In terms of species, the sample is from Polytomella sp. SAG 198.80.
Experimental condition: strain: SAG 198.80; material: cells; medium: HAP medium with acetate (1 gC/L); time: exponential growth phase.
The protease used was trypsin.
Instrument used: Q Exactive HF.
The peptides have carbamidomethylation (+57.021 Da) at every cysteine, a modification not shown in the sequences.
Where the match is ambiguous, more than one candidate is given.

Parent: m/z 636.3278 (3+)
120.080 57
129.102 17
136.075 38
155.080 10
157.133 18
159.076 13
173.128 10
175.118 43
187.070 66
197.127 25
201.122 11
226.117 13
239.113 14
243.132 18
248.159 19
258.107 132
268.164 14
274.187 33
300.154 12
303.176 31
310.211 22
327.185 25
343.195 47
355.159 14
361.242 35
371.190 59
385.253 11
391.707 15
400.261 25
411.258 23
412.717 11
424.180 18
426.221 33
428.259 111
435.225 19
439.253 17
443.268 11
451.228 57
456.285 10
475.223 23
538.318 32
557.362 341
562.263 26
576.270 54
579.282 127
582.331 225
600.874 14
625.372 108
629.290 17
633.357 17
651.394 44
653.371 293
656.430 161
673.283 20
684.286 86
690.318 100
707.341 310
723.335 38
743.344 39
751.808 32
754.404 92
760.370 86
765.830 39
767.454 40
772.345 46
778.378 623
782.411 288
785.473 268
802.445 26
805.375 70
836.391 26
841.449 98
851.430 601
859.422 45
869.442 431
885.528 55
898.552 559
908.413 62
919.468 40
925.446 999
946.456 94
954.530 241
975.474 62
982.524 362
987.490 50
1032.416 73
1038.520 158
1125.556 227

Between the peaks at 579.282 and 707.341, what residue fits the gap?
A difference of 128.059 is observed; it matches glutamine (Q), residue mass 128.059.

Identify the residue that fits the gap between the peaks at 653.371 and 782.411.
A gap of 129.040 fits glutamate (E), residue mass 129.043.

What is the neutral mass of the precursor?
1905.962 Da, where the mass equals 3 times (m/z − 1.00728).

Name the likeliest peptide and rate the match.
- RASLPGAESLFAQQFER - confident

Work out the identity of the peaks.
925.446 (y7), 778.378 (y6), 851.430 (b9-18), 869.442 (b9), 982.524 (b10), 707.341 (y5), 653.371 (b7), 782.411 (b8), 954.530 (a10), 1125.556 (y9), 582.331 (b6), 1038.520 (y8), 258.107 (int. GAE), 579.282 (y4), 428.259 (b4), 625.372 (a7), 690.318 (y5-17), 841.449 (a9), 760.370 (y6-18), 908.413 (y7-17), 451.228 (y3), 120.080 (immonium F), 175.118 (y1), 426.221 (b9-18(2+)), 562.263 (y4-17), 400.261 (a4), 327.185 (b7(2+)), 475.223 (int. FAQQ), 435.225 (b9(2+)), 391.707 (b8(2+)), 268.164 (int. LPG), 355.159 (int. PGAE), 226.117 (y3(2+)), 159.076 (int. AS), 201.122 (int. SL), 155.080 (int. PG), 173.128 (int. SL-28)

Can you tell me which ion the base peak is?
The signal at m/z 925.446 corresponds to y7, namely the last 7 residues (FAQQFER), charge 1+.

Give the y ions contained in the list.
y1, y3, y4, y5, y6, y7, y8 and y9.

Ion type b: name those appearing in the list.
b4, b6, b7, b8, b9 and b10.

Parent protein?
Clathrin heavy chain (PPAR00522_LOCUS12783, A0A7S0V4E8, Polytomella parva), residues 359 to 375.